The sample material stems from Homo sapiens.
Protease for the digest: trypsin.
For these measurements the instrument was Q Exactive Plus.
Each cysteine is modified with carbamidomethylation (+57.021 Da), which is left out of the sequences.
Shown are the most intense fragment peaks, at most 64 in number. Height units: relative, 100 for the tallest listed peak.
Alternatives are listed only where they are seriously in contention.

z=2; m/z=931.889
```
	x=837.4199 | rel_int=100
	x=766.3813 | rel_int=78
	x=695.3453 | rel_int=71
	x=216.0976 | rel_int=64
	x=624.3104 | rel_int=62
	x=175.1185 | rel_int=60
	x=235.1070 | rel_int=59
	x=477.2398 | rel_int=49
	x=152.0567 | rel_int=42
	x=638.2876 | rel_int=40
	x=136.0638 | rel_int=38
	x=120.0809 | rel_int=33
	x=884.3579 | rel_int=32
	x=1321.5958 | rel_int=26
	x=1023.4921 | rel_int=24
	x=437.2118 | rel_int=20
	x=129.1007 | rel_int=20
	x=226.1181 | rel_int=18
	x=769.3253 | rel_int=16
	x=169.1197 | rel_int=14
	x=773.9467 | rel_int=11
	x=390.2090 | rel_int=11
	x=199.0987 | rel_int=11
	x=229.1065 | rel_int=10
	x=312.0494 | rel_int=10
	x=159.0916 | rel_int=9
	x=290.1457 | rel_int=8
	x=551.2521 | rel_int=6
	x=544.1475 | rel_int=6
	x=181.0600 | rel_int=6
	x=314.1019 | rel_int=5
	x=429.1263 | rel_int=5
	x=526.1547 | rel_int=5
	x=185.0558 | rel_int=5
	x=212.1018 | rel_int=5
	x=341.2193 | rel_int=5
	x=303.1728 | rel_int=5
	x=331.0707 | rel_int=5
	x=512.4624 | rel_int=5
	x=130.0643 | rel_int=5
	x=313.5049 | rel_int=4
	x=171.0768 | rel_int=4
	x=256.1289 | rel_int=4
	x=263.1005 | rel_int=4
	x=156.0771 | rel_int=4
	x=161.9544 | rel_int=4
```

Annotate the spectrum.
120.0809 [Imm-F] | 159.0916 [Imm-W] | 175.1185 [y1] | 216.0976 [b2] | 235.1070 [internal FS] | 390.2090 [y3] | 477.2398 [y4] | 624.3104 [y5] | 695.3453 [y6] | 766.3813 [y7] | 837.4199 [y8] | 1023.4921 [y9] | 1321.5958 [y12-H3PO4]

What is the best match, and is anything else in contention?
TNLDDS[+79.9663]NWAAAFSSQR - very strong

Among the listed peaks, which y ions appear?
y1, y3, y4, y5, y6, y7, y8 and y9.